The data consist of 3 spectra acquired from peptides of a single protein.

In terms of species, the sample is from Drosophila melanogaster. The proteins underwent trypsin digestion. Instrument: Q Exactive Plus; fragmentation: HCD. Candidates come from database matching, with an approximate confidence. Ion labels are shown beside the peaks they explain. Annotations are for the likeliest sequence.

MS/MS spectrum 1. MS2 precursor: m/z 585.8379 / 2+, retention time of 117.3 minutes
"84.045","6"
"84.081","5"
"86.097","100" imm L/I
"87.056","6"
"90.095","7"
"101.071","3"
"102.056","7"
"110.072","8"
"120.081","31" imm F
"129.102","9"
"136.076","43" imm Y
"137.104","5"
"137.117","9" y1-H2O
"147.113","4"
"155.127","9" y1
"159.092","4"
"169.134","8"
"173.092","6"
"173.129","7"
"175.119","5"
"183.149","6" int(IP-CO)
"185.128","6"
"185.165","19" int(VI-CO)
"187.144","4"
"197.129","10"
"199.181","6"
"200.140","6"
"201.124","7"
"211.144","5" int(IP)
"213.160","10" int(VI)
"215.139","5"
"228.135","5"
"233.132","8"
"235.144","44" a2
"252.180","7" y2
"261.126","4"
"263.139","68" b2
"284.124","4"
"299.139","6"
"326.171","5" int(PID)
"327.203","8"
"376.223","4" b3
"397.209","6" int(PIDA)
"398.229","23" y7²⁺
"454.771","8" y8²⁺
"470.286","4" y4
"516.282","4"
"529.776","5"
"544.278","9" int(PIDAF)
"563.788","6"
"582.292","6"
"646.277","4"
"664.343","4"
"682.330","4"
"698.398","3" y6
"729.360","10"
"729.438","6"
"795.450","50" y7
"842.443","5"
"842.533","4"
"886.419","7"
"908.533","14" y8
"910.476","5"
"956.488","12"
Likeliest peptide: YVIPIDAFPK[+8.0142], very strong, 99%

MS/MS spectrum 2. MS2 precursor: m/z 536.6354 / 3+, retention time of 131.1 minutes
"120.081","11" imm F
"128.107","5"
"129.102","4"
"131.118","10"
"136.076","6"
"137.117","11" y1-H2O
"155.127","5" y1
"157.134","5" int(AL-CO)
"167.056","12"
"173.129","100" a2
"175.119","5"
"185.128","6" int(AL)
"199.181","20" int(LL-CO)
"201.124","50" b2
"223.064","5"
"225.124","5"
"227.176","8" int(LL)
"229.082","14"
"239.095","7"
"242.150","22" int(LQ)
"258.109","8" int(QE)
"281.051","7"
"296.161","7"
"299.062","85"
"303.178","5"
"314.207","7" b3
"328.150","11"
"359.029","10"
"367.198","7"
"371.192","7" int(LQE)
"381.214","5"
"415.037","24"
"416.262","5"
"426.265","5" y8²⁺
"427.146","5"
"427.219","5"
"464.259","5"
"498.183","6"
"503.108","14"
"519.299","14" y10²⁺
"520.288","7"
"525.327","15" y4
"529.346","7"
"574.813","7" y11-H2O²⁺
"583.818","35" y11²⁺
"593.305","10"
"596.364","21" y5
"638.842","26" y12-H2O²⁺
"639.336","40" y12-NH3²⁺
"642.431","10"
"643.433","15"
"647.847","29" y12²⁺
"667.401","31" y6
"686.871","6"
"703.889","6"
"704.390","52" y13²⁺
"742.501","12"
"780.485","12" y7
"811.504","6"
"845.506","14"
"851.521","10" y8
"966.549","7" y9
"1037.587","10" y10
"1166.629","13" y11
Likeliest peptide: SLLQEADALAAGFR[+10.0083]K[+8.0142], very strong, 99%

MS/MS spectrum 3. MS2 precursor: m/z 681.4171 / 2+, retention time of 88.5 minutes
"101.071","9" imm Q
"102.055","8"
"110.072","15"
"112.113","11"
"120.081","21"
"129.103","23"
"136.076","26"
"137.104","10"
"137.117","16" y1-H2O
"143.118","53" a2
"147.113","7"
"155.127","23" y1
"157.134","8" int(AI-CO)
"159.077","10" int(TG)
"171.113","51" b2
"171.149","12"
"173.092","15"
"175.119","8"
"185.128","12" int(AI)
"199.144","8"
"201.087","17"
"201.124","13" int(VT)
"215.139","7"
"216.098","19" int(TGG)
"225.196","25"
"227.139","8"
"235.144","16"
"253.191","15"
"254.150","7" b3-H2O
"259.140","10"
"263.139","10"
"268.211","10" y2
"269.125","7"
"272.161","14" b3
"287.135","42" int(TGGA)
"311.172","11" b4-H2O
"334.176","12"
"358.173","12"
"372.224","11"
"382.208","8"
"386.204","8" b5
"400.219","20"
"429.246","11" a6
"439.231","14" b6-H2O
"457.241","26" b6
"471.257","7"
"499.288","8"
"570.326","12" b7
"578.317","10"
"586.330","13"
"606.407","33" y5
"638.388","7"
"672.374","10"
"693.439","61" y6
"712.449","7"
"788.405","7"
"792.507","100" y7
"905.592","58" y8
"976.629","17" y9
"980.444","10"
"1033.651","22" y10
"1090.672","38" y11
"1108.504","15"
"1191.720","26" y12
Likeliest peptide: AVTGGAIVSPQLIK[+8.0142], very strong, 99%

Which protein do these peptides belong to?
Medium-chain acyl-CoA ligase ACSF2, mitochondrial (Acsf2, Q9VMR6).

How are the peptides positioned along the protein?
SLLQEADALAAGFRK (79-93), AVTGGAIVSPQLIK (350-363), YVIPIDAFPK (557-566).

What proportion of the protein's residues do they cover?
7% (39 of 593 residues).